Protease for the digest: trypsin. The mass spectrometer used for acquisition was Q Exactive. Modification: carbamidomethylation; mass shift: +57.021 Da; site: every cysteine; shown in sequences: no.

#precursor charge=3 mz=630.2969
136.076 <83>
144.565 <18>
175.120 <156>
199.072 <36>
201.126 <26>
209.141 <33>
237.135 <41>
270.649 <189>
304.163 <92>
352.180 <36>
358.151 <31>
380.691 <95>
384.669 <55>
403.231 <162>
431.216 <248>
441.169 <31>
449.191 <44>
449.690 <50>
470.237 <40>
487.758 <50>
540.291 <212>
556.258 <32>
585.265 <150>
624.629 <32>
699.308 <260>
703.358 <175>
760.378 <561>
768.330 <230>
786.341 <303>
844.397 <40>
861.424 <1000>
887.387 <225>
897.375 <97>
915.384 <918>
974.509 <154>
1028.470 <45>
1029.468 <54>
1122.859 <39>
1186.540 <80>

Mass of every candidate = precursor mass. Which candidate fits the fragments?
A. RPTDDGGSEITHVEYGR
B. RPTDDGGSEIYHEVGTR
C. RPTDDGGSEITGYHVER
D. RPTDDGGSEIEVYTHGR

Candidate C, RPTDDGGSEITGYHVER.

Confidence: secure, 99%
Fragment assignments:
y7	861.424
b9	915.384
y6	760.378
b8	786.341
b7	699.308
y7^2+	431.216
b8-18	768.330
a9	887.387
y4	540.291
y4^2+	270.649
y5	703.358
y3	403.231
y1	175.120
y8	974.509
b5	585.265
b9-18	897.375
y6^2+	380.691
y2	304.163
immonium Y	136.076
b12	1186.540
b8-18^2+	384.669
b10 13C	1029.468
y8^2+	487.758
b9-18^2+ 13C	449.690
b10	1028.470
b9-18^2+	449.191
b2-17	237.135
y7-17	844.397
b4	470.237
y5^2+	352.180
prec-17^3+	624.629
b11-18^2+	556.258
int. GYH	358.151